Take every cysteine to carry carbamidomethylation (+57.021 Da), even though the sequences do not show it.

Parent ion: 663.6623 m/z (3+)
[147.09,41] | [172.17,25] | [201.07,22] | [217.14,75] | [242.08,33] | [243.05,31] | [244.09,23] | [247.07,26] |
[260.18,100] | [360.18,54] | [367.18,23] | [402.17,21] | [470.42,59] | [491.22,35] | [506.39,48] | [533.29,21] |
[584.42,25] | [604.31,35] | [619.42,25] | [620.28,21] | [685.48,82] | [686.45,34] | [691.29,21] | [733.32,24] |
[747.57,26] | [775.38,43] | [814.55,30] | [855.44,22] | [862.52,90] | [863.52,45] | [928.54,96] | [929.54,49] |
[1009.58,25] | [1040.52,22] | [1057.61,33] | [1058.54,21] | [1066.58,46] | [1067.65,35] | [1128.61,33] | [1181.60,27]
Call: MIDMLEQAENETNPILK
Confidence in the match: very strong, 99%
Mods: none
Calculated mass: 1987.9595 Da
Error: +2.8 ppm
Matched intensity: 53%
Bonds covered: 13 of 16
Protein: NADH:ubiquinone reductase (non-electrogenic) (Nmar_0008, A9A4Z9)
Position in protein: 146-162
Organism: Nitrosopumilus maritimus
Neutral mass: 1987.965 Da
Residues whose order the peaks leave open: M1-D3, P14-I15
Peaks accounted for: y1 (147.09) | a2 (217.14) | y2 (260.18) | b3 (360.18) | b6^2 (367.18) | y4 (470.42) | b4 (491.22) | y5 (584.42) | b5 (604.31) | y6 (685.48) | y6 iso1 (686.45) | b6 (733.32) | y7 (814.55) | y8 (928.54) | y9-17 (1040.52) | y9 (1057.61) | y9 iso1 (1058.54) | y10 (1128.61)

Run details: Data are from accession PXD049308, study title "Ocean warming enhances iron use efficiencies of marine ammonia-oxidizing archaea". The sample was taken from Nitrosopumilus maritimus SCM1. Sample conditions: strain: SCM1; material: whole cells; medium: trace metal clean medium with 1 mM ammonia. Cleavage enzyme: trypsin. Measurements were performed with Orbitrap Fusion as the instrument. The fragment scans are low resolution (about ±0.5 m/z).